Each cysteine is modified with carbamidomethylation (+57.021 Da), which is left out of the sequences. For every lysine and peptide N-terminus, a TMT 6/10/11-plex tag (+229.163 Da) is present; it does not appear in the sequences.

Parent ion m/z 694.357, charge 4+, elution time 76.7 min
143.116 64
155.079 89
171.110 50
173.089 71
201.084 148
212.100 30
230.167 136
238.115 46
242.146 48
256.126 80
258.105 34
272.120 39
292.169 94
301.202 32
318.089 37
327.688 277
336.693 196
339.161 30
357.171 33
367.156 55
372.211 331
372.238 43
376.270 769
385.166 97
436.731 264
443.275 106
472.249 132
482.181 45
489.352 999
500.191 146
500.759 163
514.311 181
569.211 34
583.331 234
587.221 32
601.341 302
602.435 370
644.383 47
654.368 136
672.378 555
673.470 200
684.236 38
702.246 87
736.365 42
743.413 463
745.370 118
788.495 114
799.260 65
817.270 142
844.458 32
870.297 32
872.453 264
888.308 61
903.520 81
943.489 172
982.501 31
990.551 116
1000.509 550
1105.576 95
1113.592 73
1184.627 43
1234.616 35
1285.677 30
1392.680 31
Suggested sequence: AAAASAAEAGIATPGTEDSDDALLK
Match confidence: very high
Close rivals: none
Monoisotopic mass: 2773.4387 Da
Intensity explained: 78%
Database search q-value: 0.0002
Source protein: 26S proteasome non-ATPase regulatory subunit 4 (Psmd4, O35226)
Location: 238-262
Protein's organism: Mus musculus
Observed mass: 2773.399 Da
Residues the ladder does not order: G15-T16
Explained peaks: y(2) (489.352); y(1) (376.270); b(6) (672.378); b(10) (1000.509); b(7) (743.413); y(3) (602.435); b(5) (601.341); b(8) (872.453); b(5)-H2O (583.331); y(4) (673.470); b(4) (514.311); b(9) (943.489); internal AE (201.084); internal PGTED (500.191); b(6)-H2O (654.368); cleaved tag (230.167); y(12)++ (745.370); y(7) (990.551); y(5) (788.495); b(3) (443.275); internal PGTE (385.166); y(8) (1105.576); internal PG (155.079); y(6) (903.520); internal TPG (256.126); b(11) (1113.592); internal AT (173.089); internal GI-CO (143.116); internal GI (171.110); internal AGI (242.146); a(6) (644.383); internal TPG-H2O (238.115); b(12) (1184.627); b(2) (372.238); y(12)-H2O++ (736.365); internal AAE (272.120); internal DSD (318.089); y(9) (1234.616); internal EAG (258.105); internal TPGT (357.171); internal PGTEDS (587.221); a(8) (844.458); b(1) (301.202); b(10)-H2O (982.501); y(11) (1392.680); b(13) (1285.677)

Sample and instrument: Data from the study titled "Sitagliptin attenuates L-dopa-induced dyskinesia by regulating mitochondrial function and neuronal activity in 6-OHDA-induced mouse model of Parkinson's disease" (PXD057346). Source organism: Mus musculus. Sample conditions: run type: fraction series; material: striatum; mixed conditions: vehicle + L-dopa and sitagliptin + L-dopa; fraction: fraction 05. The protease here was trypsin. Fragmentation by HCD; spectra measured on Orbitrap Exploris 240.